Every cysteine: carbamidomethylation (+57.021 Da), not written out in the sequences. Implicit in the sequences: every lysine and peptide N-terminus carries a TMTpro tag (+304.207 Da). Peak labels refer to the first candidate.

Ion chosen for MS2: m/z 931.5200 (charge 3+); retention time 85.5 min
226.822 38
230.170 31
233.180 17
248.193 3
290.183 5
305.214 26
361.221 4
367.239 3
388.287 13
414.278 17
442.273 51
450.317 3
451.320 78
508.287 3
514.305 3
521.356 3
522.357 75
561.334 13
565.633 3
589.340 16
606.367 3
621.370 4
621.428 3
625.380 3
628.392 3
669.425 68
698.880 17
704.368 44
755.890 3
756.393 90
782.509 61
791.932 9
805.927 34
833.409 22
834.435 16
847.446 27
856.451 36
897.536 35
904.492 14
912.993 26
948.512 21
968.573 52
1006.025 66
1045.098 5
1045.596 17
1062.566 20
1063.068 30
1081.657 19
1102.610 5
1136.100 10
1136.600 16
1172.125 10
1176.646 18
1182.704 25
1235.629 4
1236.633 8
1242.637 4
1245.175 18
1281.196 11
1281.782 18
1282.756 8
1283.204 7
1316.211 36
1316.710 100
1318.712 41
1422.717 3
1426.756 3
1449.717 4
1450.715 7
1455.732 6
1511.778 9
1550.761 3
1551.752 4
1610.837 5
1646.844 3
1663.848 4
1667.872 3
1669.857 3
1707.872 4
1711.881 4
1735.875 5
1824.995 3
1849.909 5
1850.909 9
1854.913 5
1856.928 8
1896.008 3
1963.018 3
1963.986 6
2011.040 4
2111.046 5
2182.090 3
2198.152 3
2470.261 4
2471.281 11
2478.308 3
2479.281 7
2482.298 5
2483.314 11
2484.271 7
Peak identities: 451.32 y1 +K, 522.36 y2 +A, 669.43 y3 +F, 782.51 y4 +L, 897.54 y5 +D, 968.57 y6 +A, 1081.66 y7 +I, 1182.70 y8 +T, 1281.78 y9 +V, 1045.10 y13²⁺, 1102.61 y14²⁺ +D, 442.27 b1 +H, 589.34 b2 +F, 704.37 b3 +D, 833.41 b4 +E, 698.88 b6²⁺ +MK, 1511.78 b7 +D, 756.39 b7²⁺, 1610.84 b8 +V, 805.93 b8²⁺, 1711.88 b9 +T, 856.45 b9²⁺, 1825.00 b10 +I, 912.99 b10²⁺, 1896.01 b11 +A, 948.51 b11²⁺, 2011.04 b12 +D, 1006.03 b12²⁺, 1062.57 b13²⁺ +L, 1136.10 b14²⁺ +F, 847.45 b9-H2O²⁺, 414.28 a1, 305.21 whole tag, 1063.07 b13²⁺+i, 1136.60 b14²⁺+i
Candidate: HFDEMKDVTIADLFAK (prob. 99%)
Chemical formula: C109[13C]21H205N23[15N]6O35S; Theoretical neutral mass: 2791.5400 Da; Mass error: -0.7 ppm; Share of listed intensity explained: 62%; Cleavages seen: 14 of 15

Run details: Proteolysis was carried out with trypsin. Data acquired on Orbitrap Fusion Lumos.